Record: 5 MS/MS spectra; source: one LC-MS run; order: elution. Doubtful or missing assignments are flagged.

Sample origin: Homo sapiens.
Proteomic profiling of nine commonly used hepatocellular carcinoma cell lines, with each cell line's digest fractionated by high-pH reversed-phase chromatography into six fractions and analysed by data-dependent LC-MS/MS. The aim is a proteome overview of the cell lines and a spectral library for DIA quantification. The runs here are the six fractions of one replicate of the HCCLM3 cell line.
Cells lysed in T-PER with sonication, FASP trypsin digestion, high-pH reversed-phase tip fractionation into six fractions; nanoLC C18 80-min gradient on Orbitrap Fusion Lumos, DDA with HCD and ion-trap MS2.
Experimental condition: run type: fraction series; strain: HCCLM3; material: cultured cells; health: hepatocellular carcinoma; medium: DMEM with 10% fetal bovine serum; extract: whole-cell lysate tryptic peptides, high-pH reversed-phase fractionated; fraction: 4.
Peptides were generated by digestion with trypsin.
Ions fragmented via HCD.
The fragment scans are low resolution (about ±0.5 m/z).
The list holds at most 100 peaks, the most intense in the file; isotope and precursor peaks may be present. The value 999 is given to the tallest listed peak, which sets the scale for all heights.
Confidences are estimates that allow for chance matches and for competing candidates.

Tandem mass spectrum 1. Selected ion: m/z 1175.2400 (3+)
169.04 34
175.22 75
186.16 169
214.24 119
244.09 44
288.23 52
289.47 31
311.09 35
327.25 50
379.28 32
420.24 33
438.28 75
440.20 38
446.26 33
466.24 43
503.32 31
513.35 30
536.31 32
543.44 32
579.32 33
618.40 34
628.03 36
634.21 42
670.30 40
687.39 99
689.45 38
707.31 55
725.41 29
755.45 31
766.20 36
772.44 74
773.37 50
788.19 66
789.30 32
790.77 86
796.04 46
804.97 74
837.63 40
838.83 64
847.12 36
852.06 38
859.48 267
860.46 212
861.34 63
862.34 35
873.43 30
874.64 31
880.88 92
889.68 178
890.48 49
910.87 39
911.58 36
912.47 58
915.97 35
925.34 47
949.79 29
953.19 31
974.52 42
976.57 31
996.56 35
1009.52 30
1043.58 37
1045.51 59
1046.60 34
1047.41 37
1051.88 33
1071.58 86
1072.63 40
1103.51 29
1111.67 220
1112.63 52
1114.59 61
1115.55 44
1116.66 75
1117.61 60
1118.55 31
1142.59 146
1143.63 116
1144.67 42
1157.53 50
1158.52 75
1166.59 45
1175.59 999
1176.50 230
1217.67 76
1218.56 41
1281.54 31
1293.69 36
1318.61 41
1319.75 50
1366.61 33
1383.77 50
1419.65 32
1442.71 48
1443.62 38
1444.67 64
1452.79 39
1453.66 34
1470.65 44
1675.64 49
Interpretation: unassigned
Precursor neutral mass: 3522.698 Da

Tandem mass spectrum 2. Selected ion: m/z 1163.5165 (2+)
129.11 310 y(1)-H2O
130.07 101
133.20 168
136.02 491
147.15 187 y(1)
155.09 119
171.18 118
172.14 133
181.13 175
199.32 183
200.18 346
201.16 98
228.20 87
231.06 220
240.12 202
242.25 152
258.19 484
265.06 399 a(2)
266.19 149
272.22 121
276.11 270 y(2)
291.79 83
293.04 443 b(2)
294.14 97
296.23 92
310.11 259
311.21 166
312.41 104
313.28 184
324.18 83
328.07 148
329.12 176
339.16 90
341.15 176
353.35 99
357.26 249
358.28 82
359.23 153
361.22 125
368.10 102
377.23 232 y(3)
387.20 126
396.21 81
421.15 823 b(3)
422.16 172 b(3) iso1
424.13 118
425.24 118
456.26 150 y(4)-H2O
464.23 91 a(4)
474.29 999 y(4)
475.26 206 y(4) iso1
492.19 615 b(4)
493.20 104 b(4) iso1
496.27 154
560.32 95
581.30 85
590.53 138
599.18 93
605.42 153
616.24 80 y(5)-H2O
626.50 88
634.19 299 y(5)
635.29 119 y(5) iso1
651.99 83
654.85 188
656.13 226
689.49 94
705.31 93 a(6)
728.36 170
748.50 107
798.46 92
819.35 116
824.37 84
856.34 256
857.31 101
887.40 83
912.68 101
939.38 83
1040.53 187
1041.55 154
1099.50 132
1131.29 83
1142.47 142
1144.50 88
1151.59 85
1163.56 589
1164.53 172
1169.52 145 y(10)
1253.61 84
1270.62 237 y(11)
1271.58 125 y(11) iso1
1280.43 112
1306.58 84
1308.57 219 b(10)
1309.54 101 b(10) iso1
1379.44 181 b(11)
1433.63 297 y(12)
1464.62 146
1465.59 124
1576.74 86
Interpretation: YEQAIQC(cam)YTEAISLC(cam)PTEK with a sodium ion in place of a proton (+21.982 Da) (unlocalised) 90%
Organism: Homo sapiens; Precursor neutral mass: 2325.018 Da

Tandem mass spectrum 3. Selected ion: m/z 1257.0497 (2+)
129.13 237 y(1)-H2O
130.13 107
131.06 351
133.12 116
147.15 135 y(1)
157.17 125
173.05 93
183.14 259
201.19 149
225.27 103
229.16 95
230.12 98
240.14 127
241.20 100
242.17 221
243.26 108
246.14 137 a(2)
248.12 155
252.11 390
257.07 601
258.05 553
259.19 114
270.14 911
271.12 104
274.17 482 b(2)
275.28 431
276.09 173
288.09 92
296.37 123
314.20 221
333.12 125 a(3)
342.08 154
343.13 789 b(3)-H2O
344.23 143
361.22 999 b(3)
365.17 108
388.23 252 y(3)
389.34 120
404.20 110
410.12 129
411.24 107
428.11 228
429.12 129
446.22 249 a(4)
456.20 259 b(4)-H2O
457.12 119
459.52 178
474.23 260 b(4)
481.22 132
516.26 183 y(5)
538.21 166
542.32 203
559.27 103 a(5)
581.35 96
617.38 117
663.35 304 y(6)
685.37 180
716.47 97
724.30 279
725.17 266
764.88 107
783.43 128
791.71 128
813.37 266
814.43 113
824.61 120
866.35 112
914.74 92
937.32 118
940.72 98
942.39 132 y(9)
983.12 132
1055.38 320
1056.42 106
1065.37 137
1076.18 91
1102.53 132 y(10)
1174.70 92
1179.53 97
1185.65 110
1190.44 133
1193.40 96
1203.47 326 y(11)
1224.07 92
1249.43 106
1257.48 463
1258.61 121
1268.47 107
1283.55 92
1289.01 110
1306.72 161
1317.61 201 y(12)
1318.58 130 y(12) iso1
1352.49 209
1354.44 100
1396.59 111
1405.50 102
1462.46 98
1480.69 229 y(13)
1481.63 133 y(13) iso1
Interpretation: LC(cam)SLLDSEDYNTC(cam)EGAFGALQK and a sodium ion in place of a proton (+21.982 Da), position not fixed by the fragments 90%
Organism: Homo sapiens; Precursor neutral mass: 2512.085 Da

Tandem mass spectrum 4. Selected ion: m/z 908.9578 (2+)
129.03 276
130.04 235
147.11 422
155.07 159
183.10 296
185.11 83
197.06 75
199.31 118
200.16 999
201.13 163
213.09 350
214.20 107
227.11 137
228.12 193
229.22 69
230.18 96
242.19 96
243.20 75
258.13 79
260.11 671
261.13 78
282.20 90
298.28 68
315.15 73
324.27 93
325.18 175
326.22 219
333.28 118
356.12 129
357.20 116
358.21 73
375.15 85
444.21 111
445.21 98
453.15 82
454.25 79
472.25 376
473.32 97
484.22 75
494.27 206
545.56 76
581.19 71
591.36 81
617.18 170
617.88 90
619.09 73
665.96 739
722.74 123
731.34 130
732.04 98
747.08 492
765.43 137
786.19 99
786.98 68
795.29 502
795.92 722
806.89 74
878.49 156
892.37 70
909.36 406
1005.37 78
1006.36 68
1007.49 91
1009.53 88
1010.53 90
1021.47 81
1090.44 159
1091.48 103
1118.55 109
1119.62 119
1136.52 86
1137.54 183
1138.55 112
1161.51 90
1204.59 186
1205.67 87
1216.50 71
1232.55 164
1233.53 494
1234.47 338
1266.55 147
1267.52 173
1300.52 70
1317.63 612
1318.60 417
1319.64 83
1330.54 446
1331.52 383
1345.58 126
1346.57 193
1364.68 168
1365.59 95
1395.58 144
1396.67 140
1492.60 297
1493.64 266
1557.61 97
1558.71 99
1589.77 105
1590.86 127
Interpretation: unknown
Precursor neutral mass: 1815.901 Da

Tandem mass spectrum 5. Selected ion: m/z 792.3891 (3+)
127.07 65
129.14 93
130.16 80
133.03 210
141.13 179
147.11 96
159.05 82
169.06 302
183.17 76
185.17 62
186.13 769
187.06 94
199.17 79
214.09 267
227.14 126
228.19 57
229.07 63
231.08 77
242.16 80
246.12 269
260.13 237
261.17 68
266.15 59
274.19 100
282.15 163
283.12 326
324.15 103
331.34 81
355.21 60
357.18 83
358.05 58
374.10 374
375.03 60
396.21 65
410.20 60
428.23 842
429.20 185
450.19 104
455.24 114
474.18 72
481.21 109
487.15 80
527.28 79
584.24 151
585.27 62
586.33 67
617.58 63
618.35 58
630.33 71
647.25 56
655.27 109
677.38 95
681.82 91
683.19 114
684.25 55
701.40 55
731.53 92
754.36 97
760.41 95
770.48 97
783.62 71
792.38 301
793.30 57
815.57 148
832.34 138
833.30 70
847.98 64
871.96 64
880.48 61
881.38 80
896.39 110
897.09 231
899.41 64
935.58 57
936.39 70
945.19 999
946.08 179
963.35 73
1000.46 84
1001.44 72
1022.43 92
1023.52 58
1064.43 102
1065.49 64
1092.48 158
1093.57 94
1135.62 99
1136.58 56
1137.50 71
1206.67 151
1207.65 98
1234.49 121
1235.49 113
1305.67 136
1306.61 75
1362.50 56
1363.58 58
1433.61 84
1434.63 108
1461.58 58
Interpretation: no reliable match
Precursor neutral mass: 2374.145 Da